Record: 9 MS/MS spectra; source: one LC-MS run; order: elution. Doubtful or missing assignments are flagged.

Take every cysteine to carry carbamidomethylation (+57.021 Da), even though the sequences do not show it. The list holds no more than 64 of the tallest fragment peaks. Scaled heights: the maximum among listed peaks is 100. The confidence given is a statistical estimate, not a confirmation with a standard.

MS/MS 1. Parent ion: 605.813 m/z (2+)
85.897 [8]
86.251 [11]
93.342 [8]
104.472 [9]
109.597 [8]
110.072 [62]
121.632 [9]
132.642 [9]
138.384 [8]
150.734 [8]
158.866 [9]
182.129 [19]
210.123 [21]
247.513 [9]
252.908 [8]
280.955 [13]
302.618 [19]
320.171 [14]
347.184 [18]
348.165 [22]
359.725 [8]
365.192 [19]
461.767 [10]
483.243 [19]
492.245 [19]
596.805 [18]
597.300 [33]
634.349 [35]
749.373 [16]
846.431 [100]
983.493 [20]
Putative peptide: QVHPDTGISTR
Confidence: 0.90
Runners-up: nothing close
Matched intensity: 68% | Taxon: Aspergillus brasiliensis
Explained peaks: 846.431 [y8], 110.072 [immonium H], 634.349 [y6], 597.300 [p-NH3^2], 348.165 [b3-NH3], 210.123 [b2-H2O], 983.493 [y9], 365.192 [b3], 492.245 [y9^2], 483.243 [y9-H2O^2], 347.184 [b3-H2O], 596.805 [p-H2O^2], 749.373 [y7]

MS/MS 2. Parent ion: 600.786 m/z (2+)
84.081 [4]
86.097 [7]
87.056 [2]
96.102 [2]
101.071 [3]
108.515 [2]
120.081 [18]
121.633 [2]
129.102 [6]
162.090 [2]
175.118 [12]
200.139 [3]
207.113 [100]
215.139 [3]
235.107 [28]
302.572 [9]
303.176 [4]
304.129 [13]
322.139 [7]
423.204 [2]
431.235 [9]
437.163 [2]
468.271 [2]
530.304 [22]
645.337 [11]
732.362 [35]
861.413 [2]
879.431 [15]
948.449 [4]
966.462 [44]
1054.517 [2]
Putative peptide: SFSFSDVQQR
Confidence: 0.99
Runners-up: nothing close
Matched intensity: 84% | Taxon: Aspergillus brasiliensis
Explained peaks: 207.113 [a2], 966.462 [y8], 732.362 [y6], 235.107 [b2], 530.304 [y4], 120.081 [immonium F], 879.431 [y7], 304.129 [b3-H2O], 175.118 [y1], 431.235 [y3], 322.139 [b3], 948.449 [y8-H2O], 303.176 [y2], 101.071 [immonium Q], 861.413 [y7-H2O], 437.163 [internal SFSD]

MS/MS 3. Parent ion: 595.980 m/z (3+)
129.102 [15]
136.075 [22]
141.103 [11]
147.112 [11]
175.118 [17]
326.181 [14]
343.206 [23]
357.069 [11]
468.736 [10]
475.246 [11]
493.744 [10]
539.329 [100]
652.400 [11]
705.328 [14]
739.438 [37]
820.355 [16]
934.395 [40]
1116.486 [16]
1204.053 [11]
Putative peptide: YRADAQDNISIPVPAR
Confidence: 0.90
Runners-up: nothing close
Matched intensity: 75% | Taxon: Aspergillus brasiliensis
Explained peaks: 539.329 [y5], 934.395 [b8], 739.438 [y7], 343.206 [y3], 136.075 [immonium Y], 175.118 [y1], 820.355 [b7], 1116.486 [b10-H2O], 705.328 [b6], 326.181 [y3-NH3]

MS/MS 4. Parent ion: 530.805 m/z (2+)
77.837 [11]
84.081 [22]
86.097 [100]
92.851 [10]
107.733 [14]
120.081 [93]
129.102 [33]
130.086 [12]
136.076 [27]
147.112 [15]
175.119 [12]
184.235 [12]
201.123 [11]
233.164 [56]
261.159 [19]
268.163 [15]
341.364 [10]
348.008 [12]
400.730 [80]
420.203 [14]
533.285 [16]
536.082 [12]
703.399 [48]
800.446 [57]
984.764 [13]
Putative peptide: FLPGLLSGEK
Confidence: 0.90
Runners-up: nothing close
Matched intensity: 82% | Taxon: Aspergillus brasiliensis
Explained peaks: 86.097 [immonium L/I], 120.081 [immonium F], 400.730 [y8^2], 800.446 [y8], 233.164 [a2], 703.399 [y7], 129.102 [y1-H2O], 84.081 [immonium K-NH3], 261.159 [b2], 533.285 [y5], 147.112 [y1], 268.163 [internal LPG], 420.203 [y4], 130.086 [y1-NH3], 201.123 [internal LS]

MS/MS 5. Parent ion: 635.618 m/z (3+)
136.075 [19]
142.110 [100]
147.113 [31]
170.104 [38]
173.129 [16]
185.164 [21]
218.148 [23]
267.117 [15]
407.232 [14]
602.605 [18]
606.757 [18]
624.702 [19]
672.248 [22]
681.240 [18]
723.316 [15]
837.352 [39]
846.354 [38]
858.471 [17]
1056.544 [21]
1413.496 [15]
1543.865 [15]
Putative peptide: no confident match

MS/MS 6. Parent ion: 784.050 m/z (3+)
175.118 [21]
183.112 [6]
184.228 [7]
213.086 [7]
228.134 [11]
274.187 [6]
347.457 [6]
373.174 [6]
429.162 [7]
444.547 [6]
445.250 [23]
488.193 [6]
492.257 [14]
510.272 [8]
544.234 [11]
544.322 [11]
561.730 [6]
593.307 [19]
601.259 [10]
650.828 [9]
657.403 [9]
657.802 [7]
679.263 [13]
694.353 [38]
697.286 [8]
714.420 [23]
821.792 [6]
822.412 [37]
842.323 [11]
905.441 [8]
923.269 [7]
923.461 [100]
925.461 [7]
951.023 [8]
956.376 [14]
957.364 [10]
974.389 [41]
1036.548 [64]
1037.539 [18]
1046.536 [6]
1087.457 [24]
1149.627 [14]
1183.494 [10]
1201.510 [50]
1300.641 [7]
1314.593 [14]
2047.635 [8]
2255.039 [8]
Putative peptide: ESLHDDYNLNIITQTTSMVR
Confidence: 0.99
Runners-up: nothing close
Matched intensity: 71% | Taxon: Aspergillus brasiliensis
Explained peaks: 923.461 [y8], 1036.548 [y9], 1201.510 [b10], 974.389 [b8], 694.353 [y6], 822.412 [y7], 1087.457 [b9], 175.118 [y1], 593.307 [y5], 1314.593 [b11], 1149.627 [y10], 956.376 [b8-H2O], 492.257 [y4], 679.263 [b6-H2O], 544.234 [b9^2], 228.134 [internal NL], 842.323 [b7-H2O], 601.259 [b10^2], 957.364 [b8-NH3], 1183.494 [b10-H2O], 905.441 [y8-H2O], 657.802 [b11^2], 274.187 [y2]

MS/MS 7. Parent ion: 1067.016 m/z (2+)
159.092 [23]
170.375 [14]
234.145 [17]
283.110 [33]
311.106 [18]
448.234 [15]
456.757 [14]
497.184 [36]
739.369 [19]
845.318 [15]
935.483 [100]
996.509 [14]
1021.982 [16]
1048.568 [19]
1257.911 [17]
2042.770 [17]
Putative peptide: M(ox)YWGTSETLLPVYQDVSK
Confidence: 0.90
Runners-up: nothing close
Matched intensity: 72% | Taxon: Aspergillus brasiliensis
Explained peaks: 935.483 [y8], 497.184 [b3], 283.110 [a2], 159.092 [immonium W], 739.369 [y6], 1048.568 [y9], 311.106 [b2], 234.145 [y2], 448.234 [y4]

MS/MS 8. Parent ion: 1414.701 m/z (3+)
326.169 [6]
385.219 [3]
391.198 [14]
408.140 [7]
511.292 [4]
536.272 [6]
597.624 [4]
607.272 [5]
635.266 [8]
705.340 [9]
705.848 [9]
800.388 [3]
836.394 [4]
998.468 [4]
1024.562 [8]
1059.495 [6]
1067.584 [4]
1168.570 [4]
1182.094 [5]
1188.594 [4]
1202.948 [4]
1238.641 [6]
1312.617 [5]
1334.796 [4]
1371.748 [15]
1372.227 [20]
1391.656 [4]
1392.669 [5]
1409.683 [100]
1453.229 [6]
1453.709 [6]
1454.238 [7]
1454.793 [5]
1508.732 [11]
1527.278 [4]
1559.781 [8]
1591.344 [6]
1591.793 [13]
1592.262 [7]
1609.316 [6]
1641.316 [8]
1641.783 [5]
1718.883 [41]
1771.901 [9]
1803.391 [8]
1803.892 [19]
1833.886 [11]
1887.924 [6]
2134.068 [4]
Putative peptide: no peptide assigned

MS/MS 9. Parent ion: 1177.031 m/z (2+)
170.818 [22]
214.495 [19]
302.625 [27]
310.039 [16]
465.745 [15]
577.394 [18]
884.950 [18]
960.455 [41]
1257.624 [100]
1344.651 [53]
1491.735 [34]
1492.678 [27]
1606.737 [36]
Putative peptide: SGFDGPWDFSPTVFTNEFFR
Confidence: 0.90
Runners-up: nothing close
Matched intensity: 62% | Taxon: Aspergillus brasiliensis
Explained peaks: 1257.624 [y10], 1344.651 [y11], 960.455 [y7], 1606.737 [y13], 1491.735 [y12]

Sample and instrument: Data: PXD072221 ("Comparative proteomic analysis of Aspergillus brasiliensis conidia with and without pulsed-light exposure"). Species of origin: Aspergillus brasiliensis CBS 101740. Digested with trypsin. Recorded on Q Exactive HF.